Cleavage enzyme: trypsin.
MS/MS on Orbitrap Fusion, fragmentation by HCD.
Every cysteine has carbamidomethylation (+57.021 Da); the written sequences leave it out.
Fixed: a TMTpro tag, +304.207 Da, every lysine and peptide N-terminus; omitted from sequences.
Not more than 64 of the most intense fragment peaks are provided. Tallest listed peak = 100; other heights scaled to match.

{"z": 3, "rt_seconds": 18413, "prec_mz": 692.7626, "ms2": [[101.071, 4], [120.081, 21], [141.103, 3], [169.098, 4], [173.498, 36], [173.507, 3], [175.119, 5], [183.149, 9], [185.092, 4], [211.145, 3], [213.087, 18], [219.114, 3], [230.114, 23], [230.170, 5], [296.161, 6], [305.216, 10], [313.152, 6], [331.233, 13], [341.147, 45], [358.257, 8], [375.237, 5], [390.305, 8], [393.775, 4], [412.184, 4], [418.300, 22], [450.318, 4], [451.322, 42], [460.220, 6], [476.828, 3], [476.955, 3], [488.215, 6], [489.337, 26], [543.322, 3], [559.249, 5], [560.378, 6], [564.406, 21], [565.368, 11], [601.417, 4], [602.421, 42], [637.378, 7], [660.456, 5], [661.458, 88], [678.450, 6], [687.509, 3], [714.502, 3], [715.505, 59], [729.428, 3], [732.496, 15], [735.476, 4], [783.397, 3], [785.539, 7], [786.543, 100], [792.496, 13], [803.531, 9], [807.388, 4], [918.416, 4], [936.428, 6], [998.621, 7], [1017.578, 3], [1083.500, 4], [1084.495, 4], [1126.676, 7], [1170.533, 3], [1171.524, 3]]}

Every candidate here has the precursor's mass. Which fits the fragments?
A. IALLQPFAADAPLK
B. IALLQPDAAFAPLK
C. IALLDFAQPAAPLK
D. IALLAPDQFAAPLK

Option: D; peptide: IALLAPDQFAAPLK.

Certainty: 99%
Marked peaks: 101.071: immonium Q, 120.081: immonium F, 141.103: internal AP-CO, 169.098: internal AP, 183.149: internal PL-CO, 185.092: internal PD-CO, 211.145: internal PL, 213.087: internal PD, 219.114: internal FA, 305.216: cleaved tag, 331.233: y3²⁺, 341.147: internal PDQ, 390.305: a1, 412.184: internal APDQ, 418.300: b1, 451.322: y1, 488.215: internal PDQF, 489.337: b2, 559.249: internal PDQFA, 564.406: y2, 602.421: b3, 661.458: y3, 687.509: a4, 715.505: b4, 729.428: y11-NH3²⁺, 732.496: y4, 786.543: b5, 803.531: y5, 998.621: b7, 1126.676: b8